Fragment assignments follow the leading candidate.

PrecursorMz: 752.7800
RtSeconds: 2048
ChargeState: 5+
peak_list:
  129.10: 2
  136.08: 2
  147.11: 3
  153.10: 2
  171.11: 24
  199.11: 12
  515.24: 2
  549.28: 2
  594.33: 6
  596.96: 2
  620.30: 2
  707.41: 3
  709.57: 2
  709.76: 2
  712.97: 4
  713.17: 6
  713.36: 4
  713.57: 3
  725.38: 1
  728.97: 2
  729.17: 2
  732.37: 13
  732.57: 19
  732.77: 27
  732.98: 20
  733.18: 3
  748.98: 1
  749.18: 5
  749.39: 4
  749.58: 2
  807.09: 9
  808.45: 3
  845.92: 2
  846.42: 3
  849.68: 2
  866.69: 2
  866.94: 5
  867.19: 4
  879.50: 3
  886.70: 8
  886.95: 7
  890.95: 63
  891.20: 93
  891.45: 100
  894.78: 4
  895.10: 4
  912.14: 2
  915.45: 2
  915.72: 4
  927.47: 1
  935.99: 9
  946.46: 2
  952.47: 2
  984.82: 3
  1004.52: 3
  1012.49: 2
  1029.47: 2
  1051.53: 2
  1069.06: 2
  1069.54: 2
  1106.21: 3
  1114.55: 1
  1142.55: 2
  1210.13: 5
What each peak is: 129.10: y1-H2O; 136.08: imm. Y; 147.11: y1; 171.11: a2; 199.11: b2; 594.33: y5; 707.41: y6; 732.37: y14²⁺; 732.57: y35⁵⁺; 732.77: y35⁵⁺ iso1; 732.98: y35⁵⁺ iso2; 733.18: y35⁵⁺ iso3; 749.18: prec-H2O⁵⁺; 749.39: prec-H2O⁵⁺ iso1; 807.09: y23³⁺; 808.45: y7; 879.50: y8; 912.14: y26³⁺; 927.47: y18-NH3²⁺; 935.99: y18²⁺; 984.82: b29³⁺; 1004.52: y19²⁺; 1210.13: y23²⁺
Best candidate: TPPAGREETSSN(deam)LPGKEHPGRPPSSPTDATIGQYVK (leaning); alternatively TPPAGREETSSNLPGKEHPGRPPSSPTDATIGQYVK isolated at M+1 (doubtful)
The 1 Da shift has two readings: isotope or deamidation.
Organism: Homo sapiens

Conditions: Taxonomy: Homo sapiens. Digest: trypsin. Fragmentation method: HCD.